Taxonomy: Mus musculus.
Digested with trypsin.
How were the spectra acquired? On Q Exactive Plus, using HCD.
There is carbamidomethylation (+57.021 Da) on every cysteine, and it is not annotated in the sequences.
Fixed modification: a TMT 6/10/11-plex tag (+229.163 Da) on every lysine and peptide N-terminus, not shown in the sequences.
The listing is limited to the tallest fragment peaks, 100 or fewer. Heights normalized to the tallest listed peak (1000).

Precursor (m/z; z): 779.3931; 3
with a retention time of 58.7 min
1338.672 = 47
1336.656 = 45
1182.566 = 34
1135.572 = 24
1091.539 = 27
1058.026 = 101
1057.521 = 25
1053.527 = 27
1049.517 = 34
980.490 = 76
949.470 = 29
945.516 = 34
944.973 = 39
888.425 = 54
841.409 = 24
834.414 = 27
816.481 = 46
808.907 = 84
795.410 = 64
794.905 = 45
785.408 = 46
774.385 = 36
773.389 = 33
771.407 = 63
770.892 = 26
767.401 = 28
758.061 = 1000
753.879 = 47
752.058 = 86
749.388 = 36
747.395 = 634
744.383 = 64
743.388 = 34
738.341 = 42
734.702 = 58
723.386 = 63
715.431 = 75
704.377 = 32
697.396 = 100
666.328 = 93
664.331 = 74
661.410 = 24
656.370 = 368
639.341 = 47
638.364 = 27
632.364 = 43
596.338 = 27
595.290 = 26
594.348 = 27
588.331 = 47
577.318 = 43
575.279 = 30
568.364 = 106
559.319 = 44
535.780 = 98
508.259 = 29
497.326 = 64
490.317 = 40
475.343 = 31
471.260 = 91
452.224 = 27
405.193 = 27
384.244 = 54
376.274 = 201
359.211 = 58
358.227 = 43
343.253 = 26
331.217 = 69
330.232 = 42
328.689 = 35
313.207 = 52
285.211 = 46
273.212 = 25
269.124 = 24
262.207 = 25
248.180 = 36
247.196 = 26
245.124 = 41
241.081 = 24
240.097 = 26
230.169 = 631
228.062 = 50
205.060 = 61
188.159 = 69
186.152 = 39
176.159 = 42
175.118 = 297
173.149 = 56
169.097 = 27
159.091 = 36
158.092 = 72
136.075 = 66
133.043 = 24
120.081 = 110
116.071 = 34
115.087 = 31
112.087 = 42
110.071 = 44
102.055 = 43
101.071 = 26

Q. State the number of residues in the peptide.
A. Its length is 18 residues.

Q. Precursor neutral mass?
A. 2335.157 Da, obtained as 3 × (m/z − 1.00728).

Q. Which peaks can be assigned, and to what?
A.
101.071: immonium Q
102.055: immonium E
112.087: immonium R-NH3
120.081: immonium F
158.092: y1-NH3
175.118: y1
230.169: intact tag
245.124: y2-NH3
328.689: y6²⁺
384.244: b2-CH4SO
471.260: y8²⁺
497.326: b3-CH4SO
535.780: y9²⁺
559.319: y5
568.364: b4-CH4SO
632.364: b4
638.364: y6-H2O
639.341: y6-NH3
656.370: y6
664.331: y11²⁺
715.431: b5-CH4SO
758.061: prec-CH4SO³⁺
767.401: y7-H2O
773.389: prec-H2O³⁺
785.408: y7
816.481: b6-CH4SO
888.425: y15²⁺
944.973: y16²⁺
945.516: b7-CH4SO
980.490: y17²⁺
1053.527: y9-NH3
1182.566: y10-NH3

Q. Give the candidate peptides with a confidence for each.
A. M(ox)ALAFTEQEEREPPSLSR
Confidence in the match: 0.99

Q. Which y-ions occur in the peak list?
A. y1, y5, y6, y7, y8, y9, y11, y15, y16 and y17.

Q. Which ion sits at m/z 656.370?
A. The annotation at m/z 656.370 is y6, which stands for the last 6 residues (PPSLSR), charge 1+.

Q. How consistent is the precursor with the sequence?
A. Using the theoretical m/z of 779.3966, one obtains an error of -4.5 ppm.

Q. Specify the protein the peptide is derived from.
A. SAM and SH3 domain-containing protein 3 (Sash3, Q8K352), residues 126 to 143.